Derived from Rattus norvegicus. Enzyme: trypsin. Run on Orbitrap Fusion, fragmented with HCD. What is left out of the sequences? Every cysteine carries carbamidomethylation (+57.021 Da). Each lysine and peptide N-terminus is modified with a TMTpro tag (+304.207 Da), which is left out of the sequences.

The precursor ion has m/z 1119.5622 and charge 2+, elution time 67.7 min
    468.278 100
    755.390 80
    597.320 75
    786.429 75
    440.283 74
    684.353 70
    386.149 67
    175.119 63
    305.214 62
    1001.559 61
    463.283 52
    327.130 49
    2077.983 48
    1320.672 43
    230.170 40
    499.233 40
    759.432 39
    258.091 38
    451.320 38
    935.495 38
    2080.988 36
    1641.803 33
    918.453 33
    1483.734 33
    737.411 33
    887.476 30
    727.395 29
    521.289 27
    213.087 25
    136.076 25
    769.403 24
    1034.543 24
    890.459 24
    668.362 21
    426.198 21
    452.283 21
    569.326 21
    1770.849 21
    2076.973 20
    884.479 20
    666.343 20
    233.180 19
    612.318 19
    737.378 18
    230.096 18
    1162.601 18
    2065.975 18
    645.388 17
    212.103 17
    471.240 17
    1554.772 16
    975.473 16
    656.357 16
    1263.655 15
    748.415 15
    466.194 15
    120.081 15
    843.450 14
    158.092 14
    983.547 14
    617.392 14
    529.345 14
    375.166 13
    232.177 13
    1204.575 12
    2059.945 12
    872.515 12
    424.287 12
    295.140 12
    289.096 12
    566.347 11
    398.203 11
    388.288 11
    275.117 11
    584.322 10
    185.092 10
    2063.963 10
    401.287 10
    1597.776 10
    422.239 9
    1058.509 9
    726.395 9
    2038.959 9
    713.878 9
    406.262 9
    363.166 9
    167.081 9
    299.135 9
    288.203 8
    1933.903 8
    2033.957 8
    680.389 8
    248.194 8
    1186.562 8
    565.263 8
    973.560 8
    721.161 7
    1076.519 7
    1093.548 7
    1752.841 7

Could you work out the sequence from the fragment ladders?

At charge 2+, a precursor m/z of 1119.5622 gives a neutral mass of 2237.110 Da.

Series: y; read from: C-terminus; start: water plus a proton (19.018):
y1 175.119: +156.101 = R
y2 288.203: +113.084 = L/I
y3 401.287: +113.084 = L/I
y4 529.345: +128.058 = Q
y6 786.429: +257.084 = possibly C(+57.02) + P, or E + Q
y7 887.476: +101.047 = T
y8 1034.543: +147.067 = F
y9 1162.601: +128.058 = Q
y10 1263.655: +101.054 = T
y11 1320.672: +57.017 = G
y12 1483.734: +163.062 = Y
y13 1554.772: +71.038 = A
y14 1641.803: +87.031 = S
y15 1770.849: +129.046 = E
Gap from the last y ion to MH+: 467.27 = Y with the terminal +304.21

b-ion series, N-terminus onward, starting at 1.007 (a proton):
b1 468.278: +467.271 = Y with the terminal +304.21
b2 597.320: +129.042 = E
b3 684.353: +87.033 = S
b4 755.390: +71.037 = A
b5 918.453: +163.063 = Y
b6 975.473: +57.020 = G
b7 1076.519: +101.046 = T
b8 1204.575: +128.056 = Q

Putting the steps together: YESAYGTQFT[257.084 Da]QLLR. This is not a full sequence. Each L may be isoleucine.

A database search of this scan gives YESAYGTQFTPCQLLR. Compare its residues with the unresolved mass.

- PC(+57.02): calculated 257.083, observed 257.084
The whole peptide comes to 2237.111 Da, against 2237.110 measured.

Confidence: 99%
Marked peaks: 468.28 [b1], 755.39 [b4], 597.32 [b2], 786.43 [y6], 440.28 [a1], 684.35 [b3], 386.15 [internal PCQ], 175.12 [y1], 305.21 [intact tag], 1320.67 [y11], 499.23 [internal PCQL], 258.09 [internal PC], 1641.80 [y14], 918.45 [b5], 1483.73 [y12], 887.48 [y7], 727.40 [a4], 136.08 [Y immonium], 769.40 [y6-NH3], 1034.54 [y8], 890.46 [a5], 569.33 [a2], 1770.85 [y15], 666.34 [b3-H2O], 612.32 [internal PCQLL], 737.38 [b4-H2O], 230.10 [internal PC-CO], 1162.60 [y9], 1554.77 [y13], 975.47 [b6], 656.36 [a3], 1263.66 [y10], 120.08 [F immonium], 158.09 [y1-NH3], 529.35 [y4], 1204.58 [b8], 289.10 [internal CQ], 401.29 [y3], 1058.51 [b7-H2O], 288.20 [y2], 1933.90 [b14-NH3], 1186.56 [b8-H2O], 1076.52 [b7], 1752.84 [y15-H2O]